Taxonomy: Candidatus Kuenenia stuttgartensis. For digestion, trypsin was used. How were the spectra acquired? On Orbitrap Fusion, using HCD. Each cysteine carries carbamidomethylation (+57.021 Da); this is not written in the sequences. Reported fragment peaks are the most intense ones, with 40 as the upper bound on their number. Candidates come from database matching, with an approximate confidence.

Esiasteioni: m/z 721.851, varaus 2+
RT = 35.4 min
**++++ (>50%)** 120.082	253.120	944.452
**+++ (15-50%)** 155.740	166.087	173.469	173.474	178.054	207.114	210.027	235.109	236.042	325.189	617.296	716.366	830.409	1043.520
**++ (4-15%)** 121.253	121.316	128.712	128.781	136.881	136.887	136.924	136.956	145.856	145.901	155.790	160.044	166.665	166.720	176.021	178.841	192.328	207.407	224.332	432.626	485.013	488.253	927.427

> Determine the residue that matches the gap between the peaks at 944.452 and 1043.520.
Peak-to-peak difference 99.068; matches valine (V), residue mass 99.068.

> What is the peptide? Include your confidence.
{"NPIYEVGGNVFSF": "very high, 99%"}

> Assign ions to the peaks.
120.08 F immonium; 166.09 y(1); 235.11 y(2)-H2O; 253.12 y(2); 325.19 b(3); 488.25 b(4); 617.30 b(5); 716.37 b(6); 830.41 b(8); 927.43 b(9)-NH3; 944.45 b(9); 1043.52 b(10)

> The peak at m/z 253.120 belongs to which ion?
The peak at m/z 253.120 is assigned to y(2), which represents the last 2 residues (SF), charge 1+.